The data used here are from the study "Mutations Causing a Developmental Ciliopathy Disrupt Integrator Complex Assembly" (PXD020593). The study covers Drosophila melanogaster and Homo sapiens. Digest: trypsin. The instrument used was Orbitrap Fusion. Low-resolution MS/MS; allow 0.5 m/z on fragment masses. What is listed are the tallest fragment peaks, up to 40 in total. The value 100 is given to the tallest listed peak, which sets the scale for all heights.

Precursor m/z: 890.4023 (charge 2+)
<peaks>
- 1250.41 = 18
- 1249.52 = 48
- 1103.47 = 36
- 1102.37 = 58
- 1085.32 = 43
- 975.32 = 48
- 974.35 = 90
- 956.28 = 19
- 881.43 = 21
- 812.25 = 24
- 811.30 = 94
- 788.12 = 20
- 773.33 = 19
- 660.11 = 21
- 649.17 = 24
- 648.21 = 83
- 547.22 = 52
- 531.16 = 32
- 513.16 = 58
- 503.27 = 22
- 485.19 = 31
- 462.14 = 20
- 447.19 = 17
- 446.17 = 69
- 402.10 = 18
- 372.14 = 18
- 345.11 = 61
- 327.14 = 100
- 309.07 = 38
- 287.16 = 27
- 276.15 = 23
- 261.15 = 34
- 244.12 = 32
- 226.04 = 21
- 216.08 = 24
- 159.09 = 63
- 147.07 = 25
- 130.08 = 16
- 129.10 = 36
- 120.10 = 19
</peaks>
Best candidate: ESQWFQYYTTGQNK (prob. 0.99)
Error: +0.0 ppm | Intensity explained: 80% | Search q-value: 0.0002 | Measured neutral mass: 1778.790 Da
Marked peaks: 120.10: imm(F), 129.10: y1-H2O, 147.07: y1, 159.09: imm(W), 244.12: y2-NH3, 261.15: y2, 327.14: b3-H2O, 345.11: b3, 372.14: y3-NH3, 446.17: y4, 447.19: y4 M+1, 503.27: a4, 513.16: b4-H2O, 531.16: b4, 547.22: y5, 648.21: y6, 649.17: y6 M+1, 660.11: b5-H2O, 773.33: y12-H2O++, 811.30: y7, 812.25: y7 M+1, 881.43: parent-H2O++, 974.35: y8, 975.32: y8 M+1, 1102.37: y9, 1103.47: y9 M+1, 1249.52: y10, 1250.41: y10 M+1